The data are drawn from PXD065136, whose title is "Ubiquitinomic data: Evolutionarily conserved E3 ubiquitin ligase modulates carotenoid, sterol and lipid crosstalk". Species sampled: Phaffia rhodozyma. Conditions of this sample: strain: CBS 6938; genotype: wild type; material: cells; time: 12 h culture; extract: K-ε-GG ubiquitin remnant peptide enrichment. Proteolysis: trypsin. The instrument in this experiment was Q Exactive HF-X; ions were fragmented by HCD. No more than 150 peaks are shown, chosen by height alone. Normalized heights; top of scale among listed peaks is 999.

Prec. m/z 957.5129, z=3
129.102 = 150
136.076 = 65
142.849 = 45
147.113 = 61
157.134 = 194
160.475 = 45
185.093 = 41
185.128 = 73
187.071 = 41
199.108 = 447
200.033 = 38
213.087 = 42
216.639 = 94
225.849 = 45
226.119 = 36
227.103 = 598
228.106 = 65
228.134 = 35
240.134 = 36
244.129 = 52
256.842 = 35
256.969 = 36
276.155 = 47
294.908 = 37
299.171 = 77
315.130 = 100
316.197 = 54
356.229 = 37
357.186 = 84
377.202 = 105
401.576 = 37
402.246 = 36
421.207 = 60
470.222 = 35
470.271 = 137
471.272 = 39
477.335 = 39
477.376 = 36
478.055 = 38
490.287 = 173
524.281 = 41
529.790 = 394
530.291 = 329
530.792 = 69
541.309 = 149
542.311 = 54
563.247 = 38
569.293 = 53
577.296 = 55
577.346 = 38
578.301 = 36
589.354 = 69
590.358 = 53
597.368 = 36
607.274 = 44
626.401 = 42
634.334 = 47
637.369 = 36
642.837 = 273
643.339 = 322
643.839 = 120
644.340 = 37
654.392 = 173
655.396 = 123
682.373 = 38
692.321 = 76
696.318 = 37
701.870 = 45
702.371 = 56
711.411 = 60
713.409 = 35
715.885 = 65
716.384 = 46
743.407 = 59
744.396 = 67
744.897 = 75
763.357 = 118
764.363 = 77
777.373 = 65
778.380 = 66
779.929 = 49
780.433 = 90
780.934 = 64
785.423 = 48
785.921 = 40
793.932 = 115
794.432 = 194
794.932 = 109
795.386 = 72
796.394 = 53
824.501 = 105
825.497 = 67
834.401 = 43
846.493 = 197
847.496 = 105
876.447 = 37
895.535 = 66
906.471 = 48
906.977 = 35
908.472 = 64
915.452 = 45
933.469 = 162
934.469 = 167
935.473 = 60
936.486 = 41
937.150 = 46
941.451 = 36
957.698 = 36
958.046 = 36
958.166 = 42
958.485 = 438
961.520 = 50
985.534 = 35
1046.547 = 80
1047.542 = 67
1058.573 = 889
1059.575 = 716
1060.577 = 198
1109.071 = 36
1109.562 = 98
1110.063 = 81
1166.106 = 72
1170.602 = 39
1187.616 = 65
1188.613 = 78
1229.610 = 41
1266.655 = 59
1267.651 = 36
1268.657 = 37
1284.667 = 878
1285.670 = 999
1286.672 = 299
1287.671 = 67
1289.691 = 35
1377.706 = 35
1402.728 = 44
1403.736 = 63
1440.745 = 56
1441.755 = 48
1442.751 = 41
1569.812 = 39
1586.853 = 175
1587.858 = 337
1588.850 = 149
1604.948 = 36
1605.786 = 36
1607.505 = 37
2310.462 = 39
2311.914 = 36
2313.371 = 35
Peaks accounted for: 147.113 y1 +K, 276.155 y2 +E, 377.202 y3 +T, 490.287 y4 +L, 589.354 y5 +V, 846.493 y8 +GSL, 961.520 y9 +D, 1058.573 y10 +P, 529.790 y10 2+, 1187.616 y11 +E, 1284.667 y12 +P, 642.837 y12 2+, 1440.745 y14 +GV, 1569.812 y15 +E, 1109.071 y21 2+, 185.128 b2 +AL, 299.171 b3 +N, 541.309 b4 +K[GG], 654.392 b5 +L, 711.411 b6 +G, 824.501 b7 +L, 895.535 b8 +A, 715.885 b12 2+, 744.396 b13 2+ +G, 1586.853 b14 +V, 793.932 b14 2+, 129.102 y1-H2O, 1266.655 y12-H2O, 524.281 b4-NH3, 637.369 b5-NH3, 785.423 b14-NH3 2+, 157.134 a2, 626.401 a5, 185.093 int. PD-CO, 187.071 int. AD, 199.108 int. PE-CO, 213.087 int. PD, 227.103 int. PE, 228.134 int. LN, 244.129 int. DK, 356.229 int. K[GG]L, 357.186 int. NK[GG], 421.207 int. KYE, 470.222 int. PDGSL, 470.271 int. LNK[GG], 569.293 int. PDGSLV, 136.076 Y immonium, 228.106 int. PE 13C, 471.272 int. LNK[GG] 13C, 530.291 y10 2+ 13C, 530.792 y10 2+ 13C2, 542.311 b4 13C, 590.358 y5 13C, 643.339 y12 2+ 13C, 643.839 y12 2+ 13C2, 644.340 y12 2+ 13C3, 655.396 b5 13C, 716.384 b12 2+ 13C, 744.897 b13 2+ 13C, 785.921 b14-NH3 2+ 13C, 794.432 b14 2+ 13C, 794.932 b14 2+ 13C2, 825.497 b7 13C, 847.496 y8 13C, 1059.575 y10 13C, 1060.577 y10 13C2, 1188.613 y11 13C, 1267.651 y12-H2O 13C, 1268.657 y12-H2O 13C2, 1285.670 y12 13C, 1286.672 y12 13C2, 1287.671 y12 13C3, 1441.755 y14 13C, 1442.751 y14 13C2
Top hit: ALNK[GG]LGLADKYEGVPEPDGSLVLTEK
Match confidence: 99%
Formula: C127H208N32O43; Theoretical neutral mass: 2869.5073 Da; Error: +3.3 ppm; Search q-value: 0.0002; Taxon: Phaffia rhodozyma; Precursor neutral mass: 2869.517 Da; Order not fixed by the main ion series: A1-L2, D9-Y11, G19-L21